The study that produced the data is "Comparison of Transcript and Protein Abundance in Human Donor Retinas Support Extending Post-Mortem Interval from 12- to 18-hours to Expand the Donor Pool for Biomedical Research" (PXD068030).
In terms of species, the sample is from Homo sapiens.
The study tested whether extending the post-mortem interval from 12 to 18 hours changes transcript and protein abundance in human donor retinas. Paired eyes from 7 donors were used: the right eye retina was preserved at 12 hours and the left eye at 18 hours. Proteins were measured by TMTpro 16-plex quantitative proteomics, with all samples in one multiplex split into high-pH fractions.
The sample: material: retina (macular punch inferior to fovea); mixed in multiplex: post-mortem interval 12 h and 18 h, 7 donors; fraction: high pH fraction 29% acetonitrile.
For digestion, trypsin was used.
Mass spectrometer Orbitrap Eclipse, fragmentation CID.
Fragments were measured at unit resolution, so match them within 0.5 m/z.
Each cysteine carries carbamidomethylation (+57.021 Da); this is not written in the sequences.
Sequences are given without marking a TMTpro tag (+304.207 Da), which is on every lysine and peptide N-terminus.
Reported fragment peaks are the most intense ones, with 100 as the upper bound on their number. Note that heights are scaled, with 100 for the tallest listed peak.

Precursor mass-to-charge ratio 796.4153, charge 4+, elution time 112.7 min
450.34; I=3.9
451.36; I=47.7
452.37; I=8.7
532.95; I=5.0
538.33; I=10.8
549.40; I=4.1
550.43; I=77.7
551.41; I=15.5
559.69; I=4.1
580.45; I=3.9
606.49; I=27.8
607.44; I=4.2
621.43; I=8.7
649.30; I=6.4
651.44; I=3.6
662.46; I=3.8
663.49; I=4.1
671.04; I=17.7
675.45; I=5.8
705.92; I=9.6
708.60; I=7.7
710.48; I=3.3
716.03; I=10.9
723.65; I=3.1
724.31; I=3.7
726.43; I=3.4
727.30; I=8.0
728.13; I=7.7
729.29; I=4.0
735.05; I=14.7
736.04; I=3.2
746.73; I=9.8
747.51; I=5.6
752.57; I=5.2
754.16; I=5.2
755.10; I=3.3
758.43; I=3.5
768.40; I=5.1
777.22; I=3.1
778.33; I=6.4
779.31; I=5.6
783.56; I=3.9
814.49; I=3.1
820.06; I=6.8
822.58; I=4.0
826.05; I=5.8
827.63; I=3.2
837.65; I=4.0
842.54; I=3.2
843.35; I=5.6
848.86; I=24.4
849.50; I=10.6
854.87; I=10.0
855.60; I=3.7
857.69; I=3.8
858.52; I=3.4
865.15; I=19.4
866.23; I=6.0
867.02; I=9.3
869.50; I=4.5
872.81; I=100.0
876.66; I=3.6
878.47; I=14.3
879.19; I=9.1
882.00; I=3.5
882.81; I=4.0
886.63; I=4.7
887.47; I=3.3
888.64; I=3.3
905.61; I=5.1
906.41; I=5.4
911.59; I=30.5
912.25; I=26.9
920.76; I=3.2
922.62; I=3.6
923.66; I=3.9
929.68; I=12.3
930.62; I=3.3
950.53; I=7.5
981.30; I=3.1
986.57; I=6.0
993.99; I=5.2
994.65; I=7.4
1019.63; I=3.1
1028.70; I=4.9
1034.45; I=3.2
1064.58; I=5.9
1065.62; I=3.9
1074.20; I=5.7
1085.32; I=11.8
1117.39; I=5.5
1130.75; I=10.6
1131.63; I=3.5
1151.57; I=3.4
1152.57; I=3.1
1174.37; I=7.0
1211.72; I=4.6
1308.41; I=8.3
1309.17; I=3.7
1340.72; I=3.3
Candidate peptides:
  LQEFQNFEQIFEECISQSAVK [confident]
PTMs: only the fixed ones | Chemical formula: C130[13C]14H222N30[15N]4O44S | Precursor mass error: +2.2 ppm | Share of listed intensity explained: 35% | Bond coverage: 14 of 20 | Protein's organism: Homo sapiens | Observed mass: 3181.632 Da | Residues the ladder does not order: L1-E3, I10-F11, E13-I15, S16-Q17
Ion assignments: y1 (451.36); y1+i (452.37); y2 (550.43); y2+i (551.41); b7²⁺ (606.49); y3 (621.43); b8²⁺ (671.04); b3 (675.45); y4 (708.60); b9²⁺ (735.05); b4 (822.58); b11²⁺ (865.15); y6 (923.66); b12²⁺ (929.68); b5 (950.53); b6 (1064.58); b6+i (1065.62); b15²⁺ (1130.75); b7 (1211.72); b19-H2O²⁺ (1308.41); b8 (1340.72)